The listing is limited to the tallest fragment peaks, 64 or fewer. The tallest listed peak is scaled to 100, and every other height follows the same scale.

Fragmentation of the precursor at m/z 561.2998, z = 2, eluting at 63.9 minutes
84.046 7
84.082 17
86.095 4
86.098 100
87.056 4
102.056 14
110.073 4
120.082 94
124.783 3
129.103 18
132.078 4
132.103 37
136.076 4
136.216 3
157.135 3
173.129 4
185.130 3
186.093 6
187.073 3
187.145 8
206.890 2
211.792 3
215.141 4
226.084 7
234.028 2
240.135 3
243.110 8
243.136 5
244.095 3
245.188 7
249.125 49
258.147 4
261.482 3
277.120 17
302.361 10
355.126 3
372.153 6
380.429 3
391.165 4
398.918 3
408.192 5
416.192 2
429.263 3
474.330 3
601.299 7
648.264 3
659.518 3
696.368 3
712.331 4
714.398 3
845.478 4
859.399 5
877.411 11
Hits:
1. FENQEKTIL: almost certain, 99%
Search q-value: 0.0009
Protein: Phospholipid phosphatase-related protein type 5 (PLPPR5, Q32ZL2)
Observed mass: 1120.585 Da
Order not fixed by the main ion series: F1-E2, Q4-E5, K6-T7
Marked peaks: 84.046 (immonium E-H2O); 84.082 (immonium K-NH3); 86.098 (immonium L/I); 87.056 (immonium N); 102.056 (immonium E); 120.082 (immonium F); 132.103 (y1+); 187.145 (int(TI-CO)); 215.141 (int(TI)); 226.084 (int(EN-H2O)); 240.135 (int(EK-H2O)); 243.110 (int(NQ)); 244.095 (int(EN)); 245.188 (y2+); 249.125 (a2+); 258.147 (int(EK)); 277.120 (b2+); 372.153 (int(ENQ)); 391.165 (b3+); 474.330 (y4+); 648.264 (b5+); 845.478 (y7+); 859.399 (b7-H2O+); 877.411 (b7+)

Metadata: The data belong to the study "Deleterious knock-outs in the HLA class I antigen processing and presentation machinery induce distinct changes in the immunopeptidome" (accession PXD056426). Source species: Homo sapiens. Recorded for this sample: strain: HAP1; material: cultured cells; extract: HLA class I immunopeptides (W6/32 immunoprecipitation). The peptides were not produced by a protease digestion step. Setup: Q Exactive HF, HCD.